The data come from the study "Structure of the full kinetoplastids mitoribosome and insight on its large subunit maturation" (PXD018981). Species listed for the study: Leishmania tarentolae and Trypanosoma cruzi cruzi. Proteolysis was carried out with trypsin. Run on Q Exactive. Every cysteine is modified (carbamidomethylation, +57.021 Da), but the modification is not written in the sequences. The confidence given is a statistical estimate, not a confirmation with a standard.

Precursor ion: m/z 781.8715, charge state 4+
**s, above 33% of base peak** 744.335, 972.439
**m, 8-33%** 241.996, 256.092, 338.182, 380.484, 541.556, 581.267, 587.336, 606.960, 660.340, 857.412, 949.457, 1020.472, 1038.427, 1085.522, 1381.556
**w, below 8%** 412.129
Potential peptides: {"DSAEAVAHAADSKGLKGMDNAIDLYNEYR": "uncertain, 60%"}
Measured neutral mass: 3123.457 Da
Peak identities:
972.439,y7
744.335,y5
581.267,y4
857.412,y6
256.092,b3-18
1020.472,b21(2+)
1085.522,y8
338.182,y2